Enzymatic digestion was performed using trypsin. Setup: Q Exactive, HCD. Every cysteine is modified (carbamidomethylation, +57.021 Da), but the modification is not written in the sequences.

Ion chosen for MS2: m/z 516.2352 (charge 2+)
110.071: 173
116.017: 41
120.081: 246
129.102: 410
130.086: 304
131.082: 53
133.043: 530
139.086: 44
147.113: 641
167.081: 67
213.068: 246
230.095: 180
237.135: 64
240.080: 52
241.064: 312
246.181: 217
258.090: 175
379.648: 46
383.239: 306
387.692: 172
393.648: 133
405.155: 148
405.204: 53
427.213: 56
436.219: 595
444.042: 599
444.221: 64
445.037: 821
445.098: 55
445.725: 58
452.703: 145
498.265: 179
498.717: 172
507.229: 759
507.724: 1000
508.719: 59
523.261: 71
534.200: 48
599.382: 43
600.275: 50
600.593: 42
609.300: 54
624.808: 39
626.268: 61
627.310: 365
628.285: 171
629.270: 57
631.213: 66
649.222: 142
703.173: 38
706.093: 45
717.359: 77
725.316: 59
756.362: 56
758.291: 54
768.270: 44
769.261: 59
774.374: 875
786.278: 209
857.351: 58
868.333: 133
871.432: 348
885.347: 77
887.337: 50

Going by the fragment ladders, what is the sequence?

With m/z 516.2352 and charge 2+, the precursor has a neutral mass of 1030.456 Da.

y ladder as read from the C-terminus, with water plus a proton (19.018) as the base:
y1 147.113: +128.095 = K
y2 246.181: +99.068 = V
y3 383.239: +137.058 = H
y4 498.265: +115.026 = D
y5 627.310: +129.045 = E
y6 774.374: +147.064 = F
y7 871.432: +97.058 = P
Last y ion to whole peptide (MH+): 160.03 = C(+57.02)

b series, read from the N-terminus, starting from a proton (1.007):
b2 258.090: +257.083 = perhaps C(+57.02) + P, or E + Q (order unknown)
b3 405.155: +147.065 = F
b4 534.200: +129.045 = E
b5 649.222: +115.022 = D
b6 786.278: +137.056 = H
b7 885.347: +99.069 = V
From the final b ion to the full peptide (MH+, water subtracted): 128.11 = K

The spectrum matches CPFEDHVK, whose calculated mass is 1030.454 Da.

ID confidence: 0.99
Matched peaks: 507.724 -> precursor-NH3++; 774.374 -> y6; 507.229 -> precursor-H2O++; 147.113 -> y1; 436.219 -> y7++; 133.043 -> a1; 129.102 -> y1-H2O; 627.310 -> y5; 871.432 -> y7; 383.239 -> y3; 130.086 -> y1-NH3; 120.081 -> imm F; 246.181 -> y2; 786.278 -> b6; 230.095 -> a2; 498.265 -> y4; 258.090 -> b2; 110.071 -> imm H; 387.692 -> y6++; 405.155 -> b3; 649.222 -> b5; 393.648 -> b6++; 885.347 -> b7; 631.213 -> b5-H2O; 237.135 -> int HV; 756.362 -> y6-H2O; 427.213 -> y7-H2O++; 609.300 -> y5-H2O; 758.291 -> a6; 240.080 -> b2-H2O; 534.200 -> b4; 768.270 -> b6-H2O